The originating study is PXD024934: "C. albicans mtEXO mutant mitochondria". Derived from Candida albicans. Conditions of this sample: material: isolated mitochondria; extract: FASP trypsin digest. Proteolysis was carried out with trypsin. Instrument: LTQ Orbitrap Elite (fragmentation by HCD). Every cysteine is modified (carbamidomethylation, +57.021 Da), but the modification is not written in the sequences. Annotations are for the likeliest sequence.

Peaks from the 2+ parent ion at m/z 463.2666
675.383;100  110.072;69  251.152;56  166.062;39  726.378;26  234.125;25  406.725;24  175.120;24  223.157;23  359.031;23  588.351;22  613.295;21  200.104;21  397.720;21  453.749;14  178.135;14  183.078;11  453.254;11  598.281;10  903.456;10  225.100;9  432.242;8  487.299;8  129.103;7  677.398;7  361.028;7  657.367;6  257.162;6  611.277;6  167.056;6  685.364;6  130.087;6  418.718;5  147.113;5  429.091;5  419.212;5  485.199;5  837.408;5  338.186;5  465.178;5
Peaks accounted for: y1 +R (175.120); y5 (487.299); y6 +T (588.351); y7 +S (675.383); y8²⁺ +H (406.725); b2 +LH (251.152); b3 +S (338.186); y2-NH3 (257.162); y7-H2O (657.367); y8-H2O²⁺ (397.720); a2 (223.157); internal-HS (225.100); Imm-H (110.072)
Assignment: LHSTGGVVR
Est. probability: 99%
Formula: C39H68N14O12; Calculated monoisotopic mass: 924.5141 Da; Precursor mass error: +4.9 ppm; Explained intensity: 54%; Bond coverage: 5 of 8; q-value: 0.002; Protein match: DNA-directed RNA polymerase (RPO41, A0A1D8PCA4); Organism: Candida albicans; Residues the ladder does not order: G5-V8